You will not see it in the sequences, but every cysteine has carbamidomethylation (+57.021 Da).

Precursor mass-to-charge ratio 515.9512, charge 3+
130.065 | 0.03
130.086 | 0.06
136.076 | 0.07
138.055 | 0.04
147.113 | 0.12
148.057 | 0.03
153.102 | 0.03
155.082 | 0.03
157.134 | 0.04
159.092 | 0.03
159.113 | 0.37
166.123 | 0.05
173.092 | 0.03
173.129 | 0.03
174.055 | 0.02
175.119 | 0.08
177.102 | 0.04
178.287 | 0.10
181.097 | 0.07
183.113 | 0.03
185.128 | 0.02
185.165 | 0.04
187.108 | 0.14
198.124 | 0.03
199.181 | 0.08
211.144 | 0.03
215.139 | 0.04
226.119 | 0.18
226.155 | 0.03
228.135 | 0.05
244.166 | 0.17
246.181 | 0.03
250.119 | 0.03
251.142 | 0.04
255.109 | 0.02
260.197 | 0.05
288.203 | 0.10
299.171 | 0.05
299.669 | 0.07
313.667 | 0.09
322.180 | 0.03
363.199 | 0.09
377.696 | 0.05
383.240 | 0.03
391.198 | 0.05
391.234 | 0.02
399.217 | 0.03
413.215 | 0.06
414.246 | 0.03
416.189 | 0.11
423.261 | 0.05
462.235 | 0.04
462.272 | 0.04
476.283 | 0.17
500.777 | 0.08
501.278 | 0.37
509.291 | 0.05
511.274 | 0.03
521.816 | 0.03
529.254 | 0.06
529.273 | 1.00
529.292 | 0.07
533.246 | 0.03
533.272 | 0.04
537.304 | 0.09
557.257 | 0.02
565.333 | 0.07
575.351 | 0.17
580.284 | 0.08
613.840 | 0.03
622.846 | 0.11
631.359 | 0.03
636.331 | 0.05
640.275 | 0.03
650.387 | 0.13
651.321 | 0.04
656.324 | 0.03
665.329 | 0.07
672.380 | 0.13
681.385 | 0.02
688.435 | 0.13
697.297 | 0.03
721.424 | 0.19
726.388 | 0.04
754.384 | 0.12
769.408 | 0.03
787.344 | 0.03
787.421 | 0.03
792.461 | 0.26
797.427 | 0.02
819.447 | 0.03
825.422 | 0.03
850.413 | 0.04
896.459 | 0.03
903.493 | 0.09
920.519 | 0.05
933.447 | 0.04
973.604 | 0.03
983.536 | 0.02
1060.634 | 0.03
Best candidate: DRSGLPQAALNYIK
ID confidence: 0.99
Elemental formula: C68H112N20O21 | Precursor mass error: +0.4 ppm | Intensity explained: 45% | Backbone bonds with an ion: 10 of 13 | Protein: Adenylosuccinate synthetase (purA, P0A7D6) | Protein's organism: Escherichia coli
Labelled peaks: y1-17 = 130.086; Imm-Y = 136.076; y1 = 147.113; b2-17 = 255.109; y2 = 260.197; ALN internal = 299.171; b6^2 = 313.667; b7^2 = 377.696; LNY internal = 391.198; b8^2 = 413.215; RSGL internal = 414.246; b4 = 416.189; y3 = 423.261; ALNY internal = 462.235; y9-17^2 = 500.777; a5 = 501.278; y9^2 = 509.291; b5 = 529.273; y4 = 537.304; y5 = 650.387; y6 = 721.424; a7 = 726.388; b7 = 754.384; y7 = 792.461; a8 = 797.427; b8 = 825.422; b9 = 896.459; y8-17 = 903.493; y8 = 920.519

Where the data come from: Sample origin: Escherichia coli. The study develops and validates false-discovery-rate estimation for protein-protein interactions identified by crosslinking mass spectrometry in E. coli. In this dataset, complexes affinity-purified from E. coli K12 strains with endogenously SPA-tagged RpoB, NusG or YacL were crosslinked with the photoactivatable crosslinker sulfo-SDA. Crosslinked peptides were separated by size exclusion and acquired per fraction in duplicate injections to map the binding site of YacL on RNA polymerase. The sample: run type: fraction series; strain: K12; material: affinity pull-down eluate from cell lysate; genotype: SPA-tagged nusG; treatment: anti-FLAG pull-down, bait NusG; extract: sulfo-SDA crosslinked tryptic peptides, peptide size exclusion fraction; fraction: SEC fraction 10. The protease used was trypsin. Instrument: Orbitrap Fusion Lumos.